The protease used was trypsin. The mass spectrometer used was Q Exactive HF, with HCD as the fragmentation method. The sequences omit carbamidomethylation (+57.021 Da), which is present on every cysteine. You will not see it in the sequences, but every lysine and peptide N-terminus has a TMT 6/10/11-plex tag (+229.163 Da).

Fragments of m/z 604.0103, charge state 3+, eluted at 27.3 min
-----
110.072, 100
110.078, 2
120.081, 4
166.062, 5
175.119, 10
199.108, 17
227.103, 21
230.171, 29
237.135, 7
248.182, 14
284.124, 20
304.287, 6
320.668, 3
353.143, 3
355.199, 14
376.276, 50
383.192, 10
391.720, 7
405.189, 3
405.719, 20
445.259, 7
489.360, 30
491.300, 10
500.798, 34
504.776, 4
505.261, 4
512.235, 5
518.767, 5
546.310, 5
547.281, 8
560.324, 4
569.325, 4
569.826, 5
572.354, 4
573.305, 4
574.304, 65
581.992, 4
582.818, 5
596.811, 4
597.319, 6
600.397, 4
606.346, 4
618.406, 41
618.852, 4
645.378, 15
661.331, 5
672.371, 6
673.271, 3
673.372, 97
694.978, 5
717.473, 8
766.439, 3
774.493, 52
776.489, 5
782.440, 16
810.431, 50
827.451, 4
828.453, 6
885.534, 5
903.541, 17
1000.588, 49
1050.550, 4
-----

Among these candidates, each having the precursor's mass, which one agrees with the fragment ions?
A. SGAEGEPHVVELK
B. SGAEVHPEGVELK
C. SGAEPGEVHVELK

SGAEVHPEGVELK (B). Count of matched b and y ions: 10 for A, 18 for B and 10 for C.

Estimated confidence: 0.99
Fragment assignments:
y1 +K: 376.276
y2 +L: 489.360
y3 +E: 618.406
y4 +V: 717.473
y5 +G: 774.493
y6 +E: 903.541
y7 +P: 1000.588
y7++: 500.798
y8++ +H: 569.325
b3 +SGA: 445.259
b4 +E: 574.304
b5 +V: 673.372
b6 +H: 810.431
b6++: 405.719
b8++ +PE: 518.767
b9++ +G: 547.281
b10++ +V: 596.811
b11++ +E: 661.331
y3-H2O: 600.397
y8-H2O++: 560.324
a4: 546.310
a5: 645.378
a6: 782.440
internal PE-CO: 199.108
internal PE: 227.103
internal VH: 237.135
internal PEG: 284.124
internal PEGV: 383.192
internal PEGVE: 512.235
imm H: 110.072
cleaved tag: 230.171
y8++ isotope: 569.826